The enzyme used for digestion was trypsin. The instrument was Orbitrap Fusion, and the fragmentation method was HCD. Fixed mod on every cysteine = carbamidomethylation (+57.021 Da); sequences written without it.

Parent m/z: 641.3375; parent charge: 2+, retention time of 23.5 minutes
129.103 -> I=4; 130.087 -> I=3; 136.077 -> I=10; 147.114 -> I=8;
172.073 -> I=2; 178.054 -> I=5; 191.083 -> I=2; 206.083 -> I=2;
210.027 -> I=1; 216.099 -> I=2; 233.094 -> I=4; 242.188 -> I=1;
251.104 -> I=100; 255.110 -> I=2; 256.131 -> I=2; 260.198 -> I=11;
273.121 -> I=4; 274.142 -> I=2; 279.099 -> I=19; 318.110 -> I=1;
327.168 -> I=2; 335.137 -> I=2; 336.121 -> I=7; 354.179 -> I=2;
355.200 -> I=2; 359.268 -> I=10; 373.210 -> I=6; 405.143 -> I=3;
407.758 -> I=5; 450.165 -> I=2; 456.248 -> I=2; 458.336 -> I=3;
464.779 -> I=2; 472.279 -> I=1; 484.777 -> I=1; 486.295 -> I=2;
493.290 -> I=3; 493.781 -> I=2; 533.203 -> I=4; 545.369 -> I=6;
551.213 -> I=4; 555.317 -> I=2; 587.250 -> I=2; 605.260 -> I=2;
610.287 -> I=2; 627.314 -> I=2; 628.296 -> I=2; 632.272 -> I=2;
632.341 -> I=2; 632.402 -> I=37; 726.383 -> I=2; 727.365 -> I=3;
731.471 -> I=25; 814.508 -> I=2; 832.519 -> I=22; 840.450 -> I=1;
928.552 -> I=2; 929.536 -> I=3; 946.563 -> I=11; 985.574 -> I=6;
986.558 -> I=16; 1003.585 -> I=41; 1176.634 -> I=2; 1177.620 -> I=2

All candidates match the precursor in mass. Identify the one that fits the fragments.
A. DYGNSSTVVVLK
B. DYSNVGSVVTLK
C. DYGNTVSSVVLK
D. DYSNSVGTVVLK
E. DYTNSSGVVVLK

Answer: C, DYGNTVSSVVLK. Ion types: b and y; matched: 10 for A, 4 for B, 14 for C, 6 for D and 6 for E.

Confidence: firm, 99%
Ions assigned: 251.104 is a2; 1003.585 is y10; 632.402 is y6; 731.471 is y7; 832.519 is y8; 279.099 is b2; 986.558 is y10-NH3; 946.563 is y9; 260.198 is y2; 359.268 is y3; 136.077 is imm Y; 147.114 is y1; 336.121 is b3; 545.369 is y5; 373.210 is internal VSSV; 985.574 is y10-H2O; 407.758 is y8-H2O++; 551.213 is b5; 533.203 is b5-H2O; 129.103 is y1-H2O; 273.121 is internal GNT; 493.290 is y10-H2O++; 458.336 is y4; 929.536 is y9-NH3; 130.087 is y1-NH3; 216.099 is internal NT; 274.142 is internal VSS; 632.272 is b6-H2O; 464.779 is y9-H2O++; 450.165 is b4; 814.508 is y8-H2O; 255.110 is internal GNT-H2O; 256.131 is internal VSS-H2O; 928.552 is y9-H2O; 172.073 is internal GN; 493.781 is y10-NH3++; 335.137 is internal YGN; 632.341 is precursor-H2O++; 318.110 is b3-H2O; 242.188 is y2-H2O